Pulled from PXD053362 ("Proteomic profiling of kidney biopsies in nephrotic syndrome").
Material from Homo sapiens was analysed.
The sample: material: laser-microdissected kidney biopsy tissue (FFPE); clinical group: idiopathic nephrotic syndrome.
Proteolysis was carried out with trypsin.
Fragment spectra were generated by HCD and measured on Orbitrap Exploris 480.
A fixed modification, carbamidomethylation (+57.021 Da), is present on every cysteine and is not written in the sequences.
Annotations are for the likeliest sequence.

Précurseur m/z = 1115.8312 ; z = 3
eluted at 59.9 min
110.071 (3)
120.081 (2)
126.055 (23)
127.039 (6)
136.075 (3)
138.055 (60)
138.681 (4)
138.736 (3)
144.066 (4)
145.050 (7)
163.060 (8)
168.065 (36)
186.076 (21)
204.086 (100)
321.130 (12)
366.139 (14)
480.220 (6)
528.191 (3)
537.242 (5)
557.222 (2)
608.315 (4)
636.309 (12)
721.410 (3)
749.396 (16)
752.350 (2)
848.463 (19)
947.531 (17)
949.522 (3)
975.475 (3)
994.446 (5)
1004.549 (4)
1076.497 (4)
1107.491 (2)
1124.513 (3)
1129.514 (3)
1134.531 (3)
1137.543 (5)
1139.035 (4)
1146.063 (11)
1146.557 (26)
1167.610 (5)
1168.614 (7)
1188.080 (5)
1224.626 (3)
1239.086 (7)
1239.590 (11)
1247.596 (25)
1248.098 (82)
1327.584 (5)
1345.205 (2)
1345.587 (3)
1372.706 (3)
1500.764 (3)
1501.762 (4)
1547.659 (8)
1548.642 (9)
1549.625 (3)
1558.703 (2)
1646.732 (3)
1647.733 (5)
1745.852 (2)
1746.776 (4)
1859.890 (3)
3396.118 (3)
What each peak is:
| m/z | ion |
|---|---|
| 110.07 | H immonium |
| 120.08 | F immonium |
| 136.08 | Y immonium |
| 138.06 | ox HexNAc fragment |
| 144.07 | ox HexNAc fragment |
| 168.07 | ox HexNAc-2H2O |
| 186.08 | ox HexNAc-H2O |
| 204.09 | ox HexNAc |
| 366.14 | ox HexHexNAc |
| 480.22 | b4 |
| 528.19 | ox Hex2HexNAc |
| 537.24 | b5 |
| 608.32 | a6 |
| 636.31 | b6 |
| 749.40 | b7 |
| 848.46 | b8 |
| 947.53 | b9 |
| 1004.55 | b10 |
| 1124.51 | y11 |
| 1146.06 | Y0^2 |
| 1146.56 | Y0^2+i |
| 1167.61 | b11 |
| 1168.61 | b11+i |
| 1224.63 | b12 |
| 1247.60 | Y1^2 |
| 1500.76 | b14 |
| 1501.76 | b14+i |
Suggested sequence: NLDHGVLVVGYGFEGANSN(+1054.37)NSK (strong, 90%)
PTMs: an N-glycan of composition HexNAc2Hex4 on N19
Chemical formula: C139H217N31O64
Calculated monoisotopic mass: 3344.4679 Da
Error: +1.2 ppm
Explained intensity: 61%
Backbone bonds with an ion: 10 of 21
Protein match: Cathepsin L2 (CTSV, O60911)
Position in protein: 274-295
Taxon: Homo sapiens
Measured neutral mass: 3344.472 Da
Stretches of unproven order: N1-H4, F13-E14, G15-K22